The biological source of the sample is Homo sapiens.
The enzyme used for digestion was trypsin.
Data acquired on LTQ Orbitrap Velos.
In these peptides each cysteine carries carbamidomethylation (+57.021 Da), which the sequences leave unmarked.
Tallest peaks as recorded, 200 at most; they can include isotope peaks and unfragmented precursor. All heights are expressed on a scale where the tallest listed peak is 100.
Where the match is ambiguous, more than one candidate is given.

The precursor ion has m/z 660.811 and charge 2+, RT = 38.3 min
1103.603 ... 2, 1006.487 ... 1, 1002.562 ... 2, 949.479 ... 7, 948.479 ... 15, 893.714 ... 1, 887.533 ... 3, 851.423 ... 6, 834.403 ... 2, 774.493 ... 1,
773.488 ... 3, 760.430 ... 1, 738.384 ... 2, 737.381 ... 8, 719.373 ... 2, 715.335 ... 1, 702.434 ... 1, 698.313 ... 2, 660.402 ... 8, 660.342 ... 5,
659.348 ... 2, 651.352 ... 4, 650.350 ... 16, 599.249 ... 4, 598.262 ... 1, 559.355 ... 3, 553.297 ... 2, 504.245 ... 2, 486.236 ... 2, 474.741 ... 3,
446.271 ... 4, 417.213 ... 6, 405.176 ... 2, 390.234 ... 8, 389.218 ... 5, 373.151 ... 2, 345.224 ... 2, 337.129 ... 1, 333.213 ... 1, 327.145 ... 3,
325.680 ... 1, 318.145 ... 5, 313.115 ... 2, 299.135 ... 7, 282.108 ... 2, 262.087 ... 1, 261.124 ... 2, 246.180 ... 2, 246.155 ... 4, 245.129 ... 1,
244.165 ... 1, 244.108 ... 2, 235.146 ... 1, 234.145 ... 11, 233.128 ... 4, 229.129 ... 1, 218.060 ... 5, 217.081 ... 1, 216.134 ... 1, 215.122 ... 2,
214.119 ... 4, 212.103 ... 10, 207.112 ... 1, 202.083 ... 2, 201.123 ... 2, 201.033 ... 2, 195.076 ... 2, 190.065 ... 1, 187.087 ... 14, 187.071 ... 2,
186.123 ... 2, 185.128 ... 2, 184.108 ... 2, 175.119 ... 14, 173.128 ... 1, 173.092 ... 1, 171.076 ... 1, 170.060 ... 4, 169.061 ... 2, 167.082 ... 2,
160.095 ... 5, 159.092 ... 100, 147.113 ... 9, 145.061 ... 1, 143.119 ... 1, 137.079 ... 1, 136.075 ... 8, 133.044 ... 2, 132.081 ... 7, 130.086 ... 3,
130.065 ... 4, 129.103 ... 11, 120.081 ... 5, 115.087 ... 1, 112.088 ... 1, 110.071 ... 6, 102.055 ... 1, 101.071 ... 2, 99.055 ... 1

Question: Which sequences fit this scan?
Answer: EGWPNSPYGVSK
Match probability: 0.90

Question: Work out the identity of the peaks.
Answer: 159.09 = Imm-W, 650.35 = y6+, 948.48 = y9+, 234.15 = y2+, 129.10 = y1-H2O+, 212.10 = int(PN), 147.11 = y1+, 737.38 = y7+, 136.08 = Imm-Y, 390.23 = y4+, 949.48 = y9+ iso1, 299.14 = int(PNS), 851.42 = y8+, 417.21 = y8-H2O++, 160.10 = Imm-W iso1, 318.15 = int(PYG), 651.35 = y6+ iso1, 233.13 = int(PY-CO), 130.09 = y1-NH3+, 474.74 = y9++, 504.25 = int(PYGVS), 202.08 = int(NS), 187.07 = b2+, 405.18 = int(SPYG), 261.12 = int(PY), 169.06 = b2-H2O+, 553.30 = y5+, 244.11 = int(GW), 373.15 = b3+, 184.11 = int(PN-CO), 738.38 = y7+ iso1, 719.37 = y7-H2O+, 834.40 = y8-NH3+, 216.13 = y2-H2O+, 102.06 = a1+, 333.21 = y3+, 137.08 = Imm-Y iso1, 325.68 = y6++, 235.15 = y2+ iso1
Likely interfering peptide: GCTDNLTLTVAR [z=2] - 175.12 = y1+, 218.06 = b2+, 246.16 = y2+, 345.22 = y3+, 446.27 = y4+, 559.36 = y5+, 660.40 = y6+, 773.49 = y7+, 887.53 = y8+, 1002.56 = y9+, 1103.60 = y10+